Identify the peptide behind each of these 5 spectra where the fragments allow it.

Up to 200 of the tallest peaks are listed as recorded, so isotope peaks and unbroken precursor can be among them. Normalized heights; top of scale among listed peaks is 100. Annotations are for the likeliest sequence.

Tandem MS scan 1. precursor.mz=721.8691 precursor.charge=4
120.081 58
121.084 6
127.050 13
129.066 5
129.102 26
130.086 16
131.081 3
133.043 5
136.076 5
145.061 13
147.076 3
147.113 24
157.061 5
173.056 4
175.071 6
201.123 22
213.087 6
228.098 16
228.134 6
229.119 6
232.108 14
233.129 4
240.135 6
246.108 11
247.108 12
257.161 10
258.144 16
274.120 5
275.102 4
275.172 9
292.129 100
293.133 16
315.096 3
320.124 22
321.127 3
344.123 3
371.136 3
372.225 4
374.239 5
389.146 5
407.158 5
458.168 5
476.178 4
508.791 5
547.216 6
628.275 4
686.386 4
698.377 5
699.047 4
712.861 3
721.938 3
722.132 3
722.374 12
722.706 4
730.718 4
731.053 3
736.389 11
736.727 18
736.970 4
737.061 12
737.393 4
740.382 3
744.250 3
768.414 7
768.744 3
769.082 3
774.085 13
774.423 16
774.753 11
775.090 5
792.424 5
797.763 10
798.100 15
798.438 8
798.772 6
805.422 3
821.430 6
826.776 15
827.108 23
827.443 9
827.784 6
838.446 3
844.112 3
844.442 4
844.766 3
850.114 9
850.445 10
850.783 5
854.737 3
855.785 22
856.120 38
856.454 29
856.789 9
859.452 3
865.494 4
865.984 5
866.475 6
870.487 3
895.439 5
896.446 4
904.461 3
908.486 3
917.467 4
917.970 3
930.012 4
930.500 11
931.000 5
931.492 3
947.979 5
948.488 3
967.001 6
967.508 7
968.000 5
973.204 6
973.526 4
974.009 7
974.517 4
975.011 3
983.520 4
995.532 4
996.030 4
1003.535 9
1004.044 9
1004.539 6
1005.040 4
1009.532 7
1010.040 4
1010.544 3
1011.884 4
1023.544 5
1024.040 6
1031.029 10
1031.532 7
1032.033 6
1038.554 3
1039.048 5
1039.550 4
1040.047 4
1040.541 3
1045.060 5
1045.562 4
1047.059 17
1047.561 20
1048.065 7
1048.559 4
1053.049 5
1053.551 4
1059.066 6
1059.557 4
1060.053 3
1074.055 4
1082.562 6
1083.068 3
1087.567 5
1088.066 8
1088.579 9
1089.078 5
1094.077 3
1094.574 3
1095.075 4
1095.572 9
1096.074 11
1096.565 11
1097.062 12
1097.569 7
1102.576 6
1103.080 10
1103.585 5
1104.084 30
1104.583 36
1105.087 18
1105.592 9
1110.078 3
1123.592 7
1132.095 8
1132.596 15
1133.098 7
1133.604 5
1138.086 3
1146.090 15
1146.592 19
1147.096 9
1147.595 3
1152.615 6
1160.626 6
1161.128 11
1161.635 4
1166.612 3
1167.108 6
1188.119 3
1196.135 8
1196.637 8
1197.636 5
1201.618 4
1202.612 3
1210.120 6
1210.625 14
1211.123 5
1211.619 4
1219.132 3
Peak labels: 120.08 is imm F, 121.08 is imm F iso1, 129.10 is y1-H2O, 130.09 is y1-NH3, 136.08 is imm Y, 145.06 is a1, 147.08 is internal SS-CO, 147.11 is y1, 157.06 is internal SS-H2O, 173.06 is b1, 175.07 is internal SS, 228.10 is internal SSA-H2O, 228.13 is internal LN, 240.14 is internal AAP, 246.11 is internal SSA, 257.16 is y2-H2O, 258.14 is y2-NH3, 275.17 is y2, 292.13 is a2, 293.13 is a2 iso1, 320.12 is b2, 321.13 is b2 iso1, 374.24 is y3, 389.15 is b3-H2O, 407.16 is b3, 476.18 is b4-H2O, 547.22 is b5-H2O, 698.38 is y18³⁺, 736.39 is y19³⁺, 736.73 is y19³⁺ iso1, 737.06 is y19³⁺ iso2, 737.39 is y19³⁺ iso3, 774.09 is y20³⁺, 774.42 is y20³⁺ iso1, 774.75 is y20³⁺ iso2, 775.09 is y20³⁺ iso3, 797.76 is y21³⁺, 798.10 is y21³⁺ iso1, 798.44 is y21³⁺ iso2, 798.77 is y21³⁺ iso3, 826.78 is y22³⁺, 827.11 is y22³⁺ iso1, 827.44 is y22³⁺ iso2, 827.78 is y22³⁺ iso3, 855.79 is y23³⁺, 856.12 is y23³⁺ iso1, 856.45 is y23³⁺ iso2, 856.79 is y23³⁺ iso3, 865.49 is y15²⁺, 930.01 is y16²⁺, 1003.54 is y17²⁺, 1004.04 is y17²⁺ iso1, 1004.54 is y17²⁺ iso2, 1005.04 is y17²⁺ iso3, 1038.55 is y18-NH3²⁺, 1039.05 is y18-NH3²⁺ iso1, 1039.55 is y18-NH3²⁺ iso2, 1040.05 is y18-NH3²⁺ iso3, 1047.06 is y18²⁺, 1047.56 is y18²⁺ iso1, 1048.07 is y18²⁺ iso2, 1048.56 is y18²⁺ iso3, 1095.57 is y19-NH3²⁺, 1096.07 is y19-NH3²⁺ iso1, 1104.08 is y19²⁺, 1104.58 is y19²⁺ iso1, 1105.09 is y19²⁺ iso2, 1105.59 is y19²⁺ iso3, 1160.63 is y20²⁺, 1161.13 is y20²⁺ iso1, 1161.64 is y20²⁺ iso2, 1196.14 is y21²⁺, 1196.64 is y21²⁺ iso1
Peptide: [Carbamidomethyl]-DFSSALNSFEELQRAYTRAAPVVQK
Conf.: 85%
Matched intensity: 57%
From protein: Eukaryotic translation initiation factor 3 subunit C (LOC113503061, A0A7E5WK01)
Protein's organism: Trichoplusia ni
Residues whose order the peaks leave open: E11-V22

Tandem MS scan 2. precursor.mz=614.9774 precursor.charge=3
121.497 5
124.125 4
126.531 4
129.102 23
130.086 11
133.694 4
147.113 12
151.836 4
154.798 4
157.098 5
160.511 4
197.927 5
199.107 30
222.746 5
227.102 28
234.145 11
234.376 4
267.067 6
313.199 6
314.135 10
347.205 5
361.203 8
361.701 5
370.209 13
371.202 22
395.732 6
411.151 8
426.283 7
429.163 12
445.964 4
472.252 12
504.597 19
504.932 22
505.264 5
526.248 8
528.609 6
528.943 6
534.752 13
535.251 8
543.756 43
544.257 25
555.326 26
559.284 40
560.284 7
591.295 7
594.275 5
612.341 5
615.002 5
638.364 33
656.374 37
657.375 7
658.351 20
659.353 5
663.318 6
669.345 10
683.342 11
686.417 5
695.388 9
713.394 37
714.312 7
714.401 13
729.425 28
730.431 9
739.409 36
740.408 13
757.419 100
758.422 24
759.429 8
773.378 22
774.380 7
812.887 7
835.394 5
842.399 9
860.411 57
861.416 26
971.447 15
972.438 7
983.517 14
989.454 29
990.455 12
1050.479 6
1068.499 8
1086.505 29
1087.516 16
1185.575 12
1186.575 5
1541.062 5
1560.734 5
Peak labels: 129.10 is a1, 130.09 is y1-NH3, 147.11 is y1, 157.10 is b1, 199.11 is internal TP, 227.10 is internal PE, 234.15 is y2, 313.20 is b2, 314.14 is internal PES, 370.21 is b6-H2O²⁺, 371.20 is y3, 426.28 is b3, 429.16 is internal PESD, 472.25 is y4, 534.75 is y10-H2O²⁺, 535.25 is y10-H2O²⁺ iso1, 543.76 is y10²⁺, 544.26 is y10²⁺ iso1, 555.33 is b4, 559.28 is y5, 560.28 is y5 iso1, 594.28 is y11²⁺, 638.36 is b5-H2O, 656.37 is b5, 657.38 is b5 iso1, 658.35 is y6, 659.35 is y6 iso1, 729.43 is a6, 730.43 is a6 iso1, 739.41 is b6-H2O, 740.41 is b6-H2O iso1, 757.42 is b6, 758.42 is b6 iso1, 759.43 is b6 iso2, 773.38 is y7, 774.38 is y7 iso1, 842.40 is y8-H2O, 860.41 is y8, 861.42 is y8 iso1, 971.45 is y9-H2O, 983.52 is b8, 989.45 is y9, 990.46 is y9 iso1, 1068.50 is y10-H2O, 1086.51 is y10, 1087.52 is y10 iso1, 1185.58 is b10, 1186.58 is b10 iso1
Peptide: [Carbamyl]-LRLETTPESDVSTHSK
Conf.: 90%
Matched intensity: 76%
From protein: Remodeling and spacing factor 1-like (LOC113497447, A0A7E5VXF6)
Protein's organism: Trichoplusia ni
Residues whose order the peaks leave open: none

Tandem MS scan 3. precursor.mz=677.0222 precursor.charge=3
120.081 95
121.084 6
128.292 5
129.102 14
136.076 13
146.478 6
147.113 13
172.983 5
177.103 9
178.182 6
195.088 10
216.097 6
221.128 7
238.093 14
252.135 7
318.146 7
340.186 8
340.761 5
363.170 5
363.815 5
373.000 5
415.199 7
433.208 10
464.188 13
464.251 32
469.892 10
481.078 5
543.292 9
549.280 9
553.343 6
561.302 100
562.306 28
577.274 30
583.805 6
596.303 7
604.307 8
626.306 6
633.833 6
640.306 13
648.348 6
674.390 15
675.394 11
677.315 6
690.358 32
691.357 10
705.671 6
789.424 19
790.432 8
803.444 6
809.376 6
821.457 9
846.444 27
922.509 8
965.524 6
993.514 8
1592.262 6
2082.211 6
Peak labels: 120.08 is imm F, 121.08 is imm F iso1, 129.10 is y1-H2O, 136.08 is imm Y, 147.11 is y1, 216.10 is internal NT, 238.09 is b2, 252.14 is internal PPG, 318.15 is internal PGY, 340.19 is internal PEL, 415.20 is internal PPGY, 464.19 is b4, 464.25 is y4, 549.28 is a5, 561.30 is y5, 562.31 is y5 iso1, 577.27 is b5, 583.81 is y10-NH3²⁺, 674.39 is y6, 675.39 is y6 iso1, 690.36 is b6, 691.36 is b6 iso1, 789.42 is b7, 790.43 is b7 iso1, 821.46 is y7, 846.44 is b8, 922.51 is y8, 965.52 is a9, 993.51 is b9
Peptide: [Carbamyl]-GHPELIVGFNTFLPPGYK
Conf.: 85%
Matched intensity: 74%
From protein: Paired amphipathic helix protein Sin3b (LOC113504319, A0A7E5WQC9)
Protein's organism: Trichoplusia ni
Residues whose order the peaks leave open: G1-H2, P3-E4, P15-Y17

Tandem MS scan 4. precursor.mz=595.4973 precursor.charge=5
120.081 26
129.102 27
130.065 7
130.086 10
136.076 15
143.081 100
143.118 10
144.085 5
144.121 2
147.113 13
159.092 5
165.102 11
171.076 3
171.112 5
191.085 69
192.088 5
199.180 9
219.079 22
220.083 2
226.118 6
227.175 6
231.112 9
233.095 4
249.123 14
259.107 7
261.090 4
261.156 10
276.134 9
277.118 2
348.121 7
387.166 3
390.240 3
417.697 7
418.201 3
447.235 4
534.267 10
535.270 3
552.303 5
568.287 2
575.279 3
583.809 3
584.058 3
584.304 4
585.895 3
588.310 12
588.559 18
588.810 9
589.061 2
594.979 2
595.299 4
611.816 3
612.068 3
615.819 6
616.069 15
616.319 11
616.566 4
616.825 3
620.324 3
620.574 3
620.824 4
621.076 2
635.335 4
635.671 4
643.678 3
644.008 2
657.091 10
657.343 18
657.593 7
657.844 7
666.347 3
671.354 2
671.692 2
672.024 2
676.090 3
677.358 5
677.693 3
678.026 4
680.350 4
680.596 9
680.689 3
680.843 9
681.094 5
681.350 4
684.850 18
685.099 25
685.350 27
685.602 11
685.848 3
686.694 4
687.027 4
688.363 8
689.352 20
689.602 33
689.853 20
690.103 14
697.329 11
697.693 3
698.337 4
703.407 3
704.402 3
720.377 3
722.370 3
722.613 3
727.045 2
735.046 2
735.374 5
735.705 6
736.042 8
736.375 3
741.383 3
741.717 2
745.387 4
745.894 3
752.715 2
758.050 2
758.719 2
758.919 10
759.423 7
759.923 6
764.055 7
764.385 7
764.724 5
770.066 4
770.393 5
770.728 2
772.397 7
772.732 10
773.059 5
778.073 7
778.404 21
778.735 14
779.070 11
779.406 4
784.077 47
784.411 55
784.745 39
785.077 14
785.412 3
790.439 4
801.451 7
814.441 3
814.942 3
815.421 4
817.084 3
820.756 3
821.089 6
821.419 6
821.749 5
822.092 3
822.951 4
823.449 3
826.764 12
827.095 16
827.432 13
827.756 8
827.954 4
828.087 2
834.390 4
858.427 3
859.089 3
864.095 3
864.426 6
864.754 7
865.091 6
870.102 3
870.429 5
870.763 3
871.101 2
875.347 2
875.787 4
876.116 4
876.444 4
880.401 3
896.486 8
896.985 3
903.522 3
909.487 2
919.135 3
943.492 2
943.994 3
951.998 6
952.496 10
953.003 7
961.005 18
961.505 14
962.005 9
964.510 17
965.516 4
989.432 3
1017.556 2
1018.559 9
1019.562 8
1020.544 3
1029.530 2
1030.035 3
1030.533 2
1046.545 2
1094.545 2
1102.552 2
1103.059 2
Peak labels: 120.08 is imm F, 129.10 is y1-H2O, 130.09 is y1-NH3, 136.08 is imm Y, 147.11 is y1, 159.09 is imm W, 191.09 is a2, 192.09 is a2 iso1, 219.08 is b2, 220.08 is b2 iso1, 261.16 is y2, 348.12 is b3, 417.70 is y6²⁺, 418.20 is y6²⁺ iso1, 447.24 is y3, 534.27 is y4, 535.27 is y4 iso1, 595.30 is p⁵⁺, 697.33 is y5, 698.34 is y5 iso1, 784.08 is y20³⁺, 784.41 is y20³⁺ iso1, 784.75 is y20³⁺ iso2, 785.08 is y20³⁺ iso3, 826.76 is y21³⁺, 827.10 is y21³⁺ iso1, 827.43 is y21³⁺ iso2, 834.39 is y6, 875.79 is y22³⁺, 876.12 is y22³⁺ iso1, 876.44 is y22³⁺ iso2
Peptide: SMEFQPTGRVHVRLLNTGDHYSWNK picked at isotope +1
Conf.: 85%
Matched intensity: 30%
From protein: Oxysterol-binding protein (LOC113493943, A0A7E5VHI8)
Protein's organism: Trichoplusia ni
Residues whose order the peaks leave open: S1-M2, P6-D19

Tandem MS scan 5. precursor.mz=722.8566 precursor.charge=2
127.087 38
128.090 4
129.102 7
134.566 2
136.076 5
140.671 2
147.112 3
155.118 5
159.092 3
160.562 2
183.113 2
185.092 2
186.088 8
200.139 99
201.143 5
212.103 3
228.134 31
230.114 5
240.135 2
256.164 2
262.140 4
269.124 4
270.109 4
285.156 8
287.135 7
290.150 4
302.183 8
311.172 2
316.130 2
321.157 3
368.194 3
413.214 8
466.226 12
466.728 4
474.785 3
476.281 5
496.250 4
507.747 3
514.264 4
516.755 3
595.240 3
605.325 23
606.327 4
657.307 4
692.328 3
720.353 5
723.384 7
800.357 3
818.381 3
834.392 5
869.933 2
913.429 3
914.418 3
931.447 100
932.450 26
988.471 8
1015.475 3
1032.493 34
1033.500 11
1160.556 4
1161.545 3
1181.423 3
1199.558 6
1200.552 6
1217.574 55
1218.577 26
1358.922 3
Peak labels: 186.09 is internal GQ, 200.14 is a2, 201.14 is a2 iso1, 212.10 is internal PN, 228.13 is b2, 230.11 is internal QT, 269.12 is internal GQT-H2O, 285.16 is b3, 287.14 is internal GQT, 413.21 is b4, 466.23 is y8²⁺, 466.73 is y8²⁺ iso1, 476.28 is y4, 496.25 is b5-H2O, 507.75 is y9-H2O²⁺, 514.26 is b5, 516.76 is y9²⁺, 605.33 is y5, 606.33 is y5 iso1, 657.31 is b12²⁺, 720.35 is y6, 834.39 is y7, 913.43 is y8-H2O, 914.42 is y8-NH3, 931.45 is y8, 932.45 is y8 iso1, 1015.48 is y9-NH3, 1032.49 is y9, 1033.50 is y9 iso1, 1160.56 is y10, 1199.56 is y11-H2O, 1200.55 is y11-NH3, 1217.57 is y11, 1218.58 is y11 iso1
Peptide: [Carbamidomethyl]-GLGQTPNDERSTL
Conf.: 65%

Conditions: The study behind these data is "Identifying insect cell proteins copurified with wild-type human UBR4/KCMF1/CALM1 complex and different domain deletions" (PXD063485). The sample under study is from Trichoplusia ni. Recorded for this sample: strain: High Five cells; material: purified recombinant human UBR4/KCMF1/CALM1 complex with copurified insect proteins; extract: HisTrap affinity and size-exclusion purification. Digestion protease: trypsin. Recorded with HCD fragmentation (instrument: Orbitrap Exploris 480).